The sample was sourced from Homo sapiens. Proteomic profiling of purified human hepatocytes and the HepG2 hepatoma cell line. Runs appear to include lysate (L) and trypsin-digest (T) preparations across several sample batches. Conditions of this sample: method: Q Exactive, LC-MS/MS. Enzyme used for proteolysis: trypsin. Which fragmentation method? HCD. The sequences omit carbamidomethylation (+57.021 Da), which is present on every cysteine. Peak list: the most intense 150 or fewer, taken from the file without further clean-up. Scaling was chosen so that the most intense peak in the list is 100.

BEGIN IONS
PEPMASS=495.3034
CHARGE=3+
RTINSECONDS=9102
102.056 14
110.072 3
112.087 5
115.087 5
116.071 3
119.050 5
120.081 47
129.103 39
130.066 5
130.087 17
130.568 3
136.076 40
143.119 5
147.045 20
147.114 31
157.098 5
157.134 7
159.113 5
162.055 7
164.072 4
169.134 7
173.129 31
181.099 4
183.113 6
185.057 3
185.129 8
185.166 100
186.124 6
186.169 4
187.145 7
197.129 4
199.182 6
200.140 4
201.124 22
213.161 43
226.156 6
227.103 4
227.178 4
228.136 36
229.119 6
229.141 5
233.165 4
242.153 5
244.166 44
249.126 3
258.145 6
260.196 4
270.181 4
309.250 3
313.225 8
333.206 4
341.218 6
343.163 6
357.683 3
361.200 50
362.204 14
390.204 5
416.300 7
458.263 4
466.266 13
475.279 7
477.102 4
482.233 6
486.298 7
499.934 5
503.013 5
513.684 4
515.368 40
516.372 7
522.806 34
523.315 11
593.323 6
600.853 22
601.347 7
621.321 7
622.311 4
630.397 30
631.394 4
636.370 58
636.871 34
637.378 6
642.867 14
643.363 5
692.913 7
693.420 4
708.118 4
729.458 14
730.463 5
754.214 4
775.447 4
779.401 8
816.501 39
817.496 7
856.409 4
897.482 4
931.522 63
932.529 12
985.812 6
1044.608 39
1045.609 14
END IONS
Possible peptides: {"VLAGVLDSVDVRLK": "high, 99%"}
Mods: none
Molecular formula: C66H118N18O20
Monoisotopic mass: 1482.8770 Da
Bond coverage: 13 of 13
Protein's organism: Homo sapiens
Observed mass: 1482.888 Da
Order not shown by the fragments: none
Fragment assignments:
* 112.087 = immonium R-NH3
* 129.103 = y1-H2O
* 130.087 = y1-NH3
* 147.114 = y1
* 157.098 = int. GV
* 157.134 = int. LA-CO
* 185.129 = int. LA
* 185.166 = a2
* 186.169 = a2 isotope
* 200.140 = y3-NH3++
* 201.124 = int. LD-CO
* 213.161 = b2
* 228.136 = int. AGV
* 229.119 = int. LD
* 229.141 = int. AGV isotope
* 242.153 = int. LAG
* 260.196 = y2
* 270.181 = int. GVL
* 313.225 = a4
* 341.218 = b4
* 416.300 = y3
* 466.266 = y8++
* 515.368 = y4
* 516.372 = y4 isotope
* 522.806 = y9++
* 600.853 = y11++
* 630.397 = y5
* 636.370 = y12++
* 636.871 = y12++ isotope
* 637.378 = y12++ 2nd isotope
* 692.913 = y13++
* 693.420 = y13++ isotope
* 729.458 = y6
* 730.463 = y6 isotope
* 816.501 = y7
* 931.522 = y8
* 932.529 = y8 isotope
* 1044.608 = y9
* 1045.609 = y9 isotope